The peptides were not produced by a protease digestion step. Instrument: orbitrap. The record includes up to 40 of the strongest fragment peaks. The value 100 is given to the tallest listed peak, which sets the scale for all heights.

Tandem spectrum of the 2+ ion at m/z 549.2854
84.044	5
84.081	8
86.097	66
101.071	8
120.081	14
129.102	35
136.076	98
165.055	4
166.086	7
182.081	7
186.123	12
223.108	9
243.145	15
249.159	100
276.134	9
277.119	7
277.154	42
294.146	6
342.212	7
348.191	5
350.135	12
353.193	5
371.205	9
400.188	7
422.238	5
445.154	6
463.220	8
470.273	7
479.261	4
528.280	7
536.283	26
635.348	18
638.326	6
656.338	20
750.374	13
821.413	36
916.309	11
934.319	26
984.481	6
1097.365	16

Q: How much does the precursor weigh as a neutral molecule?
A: By the relation M = (m/z − 1.00728) × 2, M is 1096.556 Da.

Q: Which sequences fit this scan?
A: LYADVGGKQF
Chance of being right: 0.99

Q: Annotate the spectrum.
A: imm Q-NH3 84.04, imm K-NH3 84.08, imm L/I 86.10, imm Q 101.07, imm F 120.08, imm Y 136.08, y1 166.09, internal-GK 186.12, internal-GGK 243.15, a2 249.16, y2-H2O 276.13, y2-NH3 277.12, b2 277.15, y2 294.15, internal-VGGK 342.21, b3 348.19, internal-YAD 350.14, internal-GGKQ 371.21, y3 422.24, b4 463.22, y4 479.26, y5 536.28, y6 635.35, y7 750.37, y8 821.41, y9 984.48

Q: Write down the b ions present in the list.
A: b2, b3 and b4.

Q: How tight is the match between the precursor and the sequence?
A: We calculate m/z 549.2849, so the error is +0.9 ppm.

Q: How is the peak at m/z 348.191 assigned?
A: The peak at m/z 348.191 is the ion b3, which here means the first 3 residues (LYA), charge 1+.